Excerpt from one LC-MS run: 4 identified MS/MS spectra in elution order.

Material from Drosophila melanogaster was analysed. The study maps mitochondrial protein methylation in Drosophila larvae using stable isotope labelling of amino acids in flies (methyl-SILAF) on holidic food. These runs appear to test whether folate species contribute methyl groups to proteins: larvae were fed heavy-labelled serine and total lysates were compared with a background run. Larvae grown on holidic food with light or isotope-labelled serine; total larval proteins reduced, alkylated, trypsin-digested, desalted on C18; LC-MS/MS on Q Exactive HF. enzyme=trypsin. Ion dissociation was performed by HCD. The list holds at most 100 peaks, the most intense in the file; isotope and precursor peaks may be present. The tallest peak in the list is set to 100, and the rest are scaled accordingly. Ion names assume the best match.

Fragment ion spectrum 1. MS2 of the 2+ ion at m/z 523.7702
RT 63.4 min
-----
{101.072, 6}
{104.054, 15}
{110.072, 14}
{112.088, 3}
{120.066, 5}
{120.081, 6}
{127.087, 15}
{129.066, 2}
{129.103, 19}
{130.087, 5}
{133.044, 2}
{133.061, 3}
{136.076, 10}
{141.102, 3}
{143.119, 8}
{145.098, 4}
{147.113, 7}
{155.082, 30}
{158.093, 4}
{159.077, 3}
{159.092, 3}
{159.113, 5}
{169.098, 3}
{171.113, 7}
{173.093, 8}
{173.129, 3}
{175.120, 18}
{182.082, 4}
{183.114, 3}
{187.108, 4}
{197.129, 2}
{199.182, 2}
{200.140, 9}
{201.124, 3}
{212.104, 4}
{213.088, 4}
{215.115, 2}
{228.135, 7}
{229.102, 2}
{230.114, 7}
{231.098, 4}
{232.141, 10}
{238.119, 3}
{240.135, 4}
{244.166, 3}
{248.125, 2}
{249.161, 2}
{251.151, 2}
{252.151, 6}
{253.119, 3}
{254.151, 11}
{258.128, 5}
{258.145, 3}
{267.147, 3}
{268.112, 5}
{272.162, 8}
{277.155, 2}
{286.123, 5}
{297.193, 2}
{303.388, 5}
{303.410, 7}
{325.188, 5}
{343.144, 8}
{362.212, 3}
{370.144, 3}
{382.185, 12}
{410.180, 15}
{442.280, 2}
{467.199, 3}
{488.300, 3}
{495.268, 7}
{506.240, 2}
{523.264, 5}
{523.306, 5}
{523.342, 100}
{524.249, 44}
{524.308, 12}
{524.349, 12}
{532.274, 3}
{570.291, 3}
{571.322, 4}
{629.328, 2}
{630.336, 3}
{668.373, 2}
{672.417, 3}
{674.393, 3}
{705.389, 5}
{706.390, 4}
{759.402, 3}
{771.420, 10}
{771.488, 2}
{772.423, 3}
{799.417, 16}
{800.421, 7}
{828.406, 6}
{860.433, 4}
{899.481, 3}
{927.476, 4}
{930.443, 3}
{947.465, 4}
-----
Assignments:
  101.07 imm Q
  104.05 imm M
  112.09 imm R-NH3
  120.07 y1
  159.11 a2
  169.10 b2-H2O
  187.11 b2
  230.11 y2-H2O
  231.10 y2-NH3
  248.13 y2
  442.28 b4
  571.32 b5
  668.37 b6
  771.42 a7
  772.42 a7 isotope
  799.42 b7
  800.42 b7 isotope
  860.43 y7
  899.48 a8
  927.48 b8
  930.44 y8-NH3
  947.47 y8
Possible peptides:
#1 VSVREPMQT (0.99)
Elemental formula: C43H75N13O15S | Mass error: +3.1 ppm | Taxon: Drosophila melanogaster | Observed mass: 1045.526 Da | Order not fixed by the main ion series: V3-R4

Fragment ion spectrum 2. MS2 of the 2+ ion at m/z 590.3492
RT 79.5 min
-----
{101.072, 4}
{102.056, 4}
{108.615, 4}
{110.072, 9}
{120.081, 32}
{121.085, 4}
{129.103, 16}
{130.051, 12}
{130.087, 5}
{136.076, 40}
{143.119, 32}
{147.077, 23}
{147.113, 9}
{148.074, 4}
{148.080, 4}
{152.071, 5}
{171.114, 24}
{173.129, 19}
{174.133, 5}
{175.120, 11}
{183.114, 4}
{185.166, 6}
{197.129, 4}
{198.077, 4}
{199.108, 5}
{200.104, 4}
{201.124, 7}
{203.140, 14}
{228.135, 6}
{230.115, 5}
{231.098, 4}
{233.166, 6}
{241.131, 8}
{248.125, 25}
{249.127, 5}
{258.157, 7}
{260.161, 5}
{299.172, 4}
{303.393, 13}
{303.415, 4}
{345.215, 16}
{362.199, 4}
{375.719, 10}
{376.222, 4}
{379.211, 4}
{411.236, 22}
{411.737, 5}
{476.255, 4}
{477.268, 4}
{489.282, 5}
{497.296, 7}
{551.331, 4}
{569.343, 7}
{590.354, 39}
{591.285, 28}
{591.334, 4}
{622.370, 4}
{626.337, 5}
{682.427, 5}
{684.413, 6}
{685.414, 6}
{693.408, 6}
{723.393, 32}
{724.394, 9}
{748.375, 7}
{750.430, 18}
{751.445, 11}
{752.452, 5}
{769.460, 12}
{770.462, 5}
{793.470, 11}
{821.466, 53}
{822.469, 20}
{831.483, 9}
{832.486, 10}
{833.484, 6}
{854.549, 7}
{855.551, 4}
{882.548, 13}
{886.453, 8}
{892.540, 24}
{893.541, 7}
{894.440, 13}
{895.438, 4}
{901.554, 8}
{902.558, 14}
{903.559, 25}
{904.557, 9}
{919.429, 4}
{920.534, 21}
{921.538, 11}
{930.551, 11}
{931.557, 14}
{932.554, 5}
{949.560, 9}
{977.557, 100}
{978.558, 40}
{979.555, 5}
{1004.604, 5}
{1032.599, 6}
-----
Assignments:
  200.10 int(AAG)
  203.14 y2
  228.14 int(GAV)
  241.13 b2-NH3
  258.16 b2
  260.16 y3
  299.17 int(VAAG)
  375.72 b8++
  376.22 b8++ isotope
  411.24 b9++
  411.74 b9++ isotope
  489.28 b11++
  551.33 b5
  622.37 b6
  693.41 b7
  750.43 b8
  793.47 a9
  821.47 b9
  822.47 b9 isotope
  892.54 a10
  893.54 a10 isotope
  920.53 b10
  921.54 b10 isotope
  949.56 a11
  977.56 b11
  978.56 b11 isotope
  979.56 b11 2nd isotope
Possible peptides:
#1 TRPPVAAGAVGLA (0.99)
Elemental formula: C52H90N16O15 | Mass error: +5.7 ppm | Taxon: Drosophila melanogaster | Observed mass: 1178.684 Da | Order not fixed by the main ion series: T1-R2, P3-V5, L12-A13

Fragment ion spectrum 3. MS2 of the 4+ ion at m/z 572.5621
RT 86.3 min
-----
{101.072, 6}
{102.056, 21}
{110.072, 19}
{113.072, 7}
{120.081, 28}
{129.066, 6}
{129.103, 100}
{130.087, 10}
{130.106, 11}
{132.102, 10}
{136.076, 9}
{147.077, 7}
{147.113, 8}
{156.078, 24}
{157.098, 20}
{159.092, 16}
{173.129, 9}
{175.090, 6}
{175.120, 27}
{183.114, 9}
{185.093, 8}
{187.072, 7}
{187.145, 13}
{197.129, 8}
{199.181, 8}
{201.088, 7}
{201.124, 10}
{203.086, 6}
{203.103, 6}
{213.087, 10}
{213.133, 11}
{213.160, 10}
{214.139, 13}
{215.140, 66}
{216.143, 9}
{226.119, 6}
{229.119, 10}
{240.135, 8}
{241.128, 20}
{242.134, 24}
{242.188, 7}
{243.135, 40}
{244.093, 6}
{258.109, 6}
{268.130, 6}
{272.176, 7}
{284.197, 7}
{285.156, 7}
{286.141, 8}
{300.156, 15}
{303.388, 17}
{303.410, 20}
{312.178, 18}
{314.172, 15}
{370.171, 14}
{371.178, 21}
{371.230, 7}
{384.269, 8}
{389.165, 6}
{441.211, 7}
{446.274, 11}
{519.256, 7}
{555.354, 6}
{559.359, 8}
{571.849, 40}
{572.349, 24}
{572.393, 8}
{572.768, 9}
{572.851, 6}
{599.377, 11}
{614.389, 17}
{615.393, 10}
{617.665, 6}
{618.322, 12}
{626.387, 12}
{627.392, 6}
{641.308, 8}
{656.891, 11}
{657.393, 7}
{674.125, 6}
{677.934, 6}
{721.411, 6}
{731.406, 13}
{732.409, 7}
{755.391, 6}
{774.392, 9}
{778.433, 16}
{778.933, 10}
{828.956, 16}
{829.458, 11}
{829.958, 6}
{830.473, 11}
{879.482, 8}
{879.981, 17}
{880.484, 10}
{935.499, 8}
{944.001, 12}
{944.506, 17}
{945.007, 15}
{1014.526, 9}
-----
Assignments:
  101.07 imm Q
  102.06 imm E
  175.12 y1
  215.14 a2
  216.14 a2 isotope
  243.14 b2
  268.13 int(EGV-H2O)
  286.14 int(EGV)
  300.16 b3
  599.38 y10++
  656.89 y11++
  657.39 y11++ isotope
  721.41 y12++
  778.43 y13++
  778.93 y13++ isotope
  828.96 y14++
  829.46 y14++ isotope
  829.96 y14++ 2nd isotope
  879.48 y15++
  879.98 y15++ isotope
  880.48 y15++ 2nd isotope
  944.00 y16++
  944.51 y16++ isotope
  945.01 y16++ 2nd isotope
Possible peptides:
#1 LEGVETTNEDQKLGVEIVRR with an M+2 precursor (0.99)
Elemental formula: C96H165N29O35 | Taxon: Drosophila melanogaster | Observed mass: 2286.219 Da (M+2 peak) | Order not fixed by the main ion series: L1-E2, Q11-R19

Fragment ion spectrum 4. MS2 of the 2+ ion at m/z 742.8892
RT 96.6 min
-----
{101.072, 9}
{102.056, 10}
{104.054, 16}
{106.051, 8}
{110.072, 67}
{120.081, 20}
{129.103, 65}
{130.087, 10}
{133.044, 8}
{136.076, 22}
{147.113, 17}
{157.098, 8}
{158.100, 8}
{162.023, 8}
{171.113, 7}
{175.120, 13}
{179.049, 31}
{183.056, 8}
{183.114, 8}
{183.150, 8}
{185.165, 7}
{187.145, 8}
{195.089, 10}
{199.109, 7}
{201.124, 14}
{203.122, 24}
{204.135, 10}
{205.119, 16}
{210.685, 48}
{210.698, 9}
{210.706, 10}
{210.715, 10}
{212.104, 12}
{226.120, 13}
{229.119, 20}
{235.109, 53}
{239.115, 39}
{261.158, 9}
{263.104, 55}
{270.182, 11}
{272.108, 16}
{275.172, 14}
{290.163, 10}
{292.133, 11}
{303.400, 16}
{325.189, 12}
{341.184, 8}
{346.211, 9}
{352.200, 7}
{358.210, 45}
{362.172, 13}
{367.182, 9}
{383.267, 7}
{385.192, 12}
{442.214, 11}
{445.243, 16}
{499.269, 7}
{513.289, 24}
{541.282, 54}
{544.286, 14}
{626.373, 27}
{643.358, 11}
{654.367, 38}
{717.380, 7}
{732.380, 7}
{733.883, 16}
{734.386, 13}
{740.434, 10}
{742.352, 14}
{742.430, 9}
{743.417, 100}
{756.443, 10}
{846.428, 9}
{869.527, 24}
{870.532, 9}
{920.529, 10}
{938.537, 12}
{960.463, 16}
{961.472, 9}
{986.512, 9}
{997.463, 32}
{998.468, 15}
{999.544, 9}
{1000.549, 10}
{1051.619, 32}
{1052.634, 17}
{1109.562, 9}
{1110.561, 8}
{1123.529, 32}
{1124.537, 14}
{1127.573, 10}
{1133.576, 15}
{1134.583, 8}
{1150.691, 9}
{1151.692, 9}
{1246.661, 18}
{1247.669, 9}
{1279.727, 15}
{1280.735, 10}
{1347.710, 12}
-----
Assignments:
  101.07 imm Q
  110.07 imm H
  120.08 imm F
  129.10 y1-H2O
  130.09 y1-NH3
  147.11 y1
  239.12 b2
  261.16 y2
  341.18 y3-NH3
  352.20 b3
  358.21 y3
  445.24 y4
  499.27 b4
  654.37 y6-H2O
  733.88 parent-H2O++
  734.39 parent-H2O++ isotope
  986.51 y8
  1109.56 b9-H2O
  1110.56 b9-H2O isotope
  1127.57 b9
  1133.58 y9
  1134.58 y9 isotope
  1246.66 y10
  1247.67 y10 isotope
  1347.71 y11
Possible peptides:
#1 HTIFWQNLSPNK (0.99)
Elemental formula: C69H101N19O18 | Mass error: +4.5 ppm | Taxon: Drosophila melanogaster | Observed mass: 1483.764 Da | Order not fixed by the main ion series: W5-L8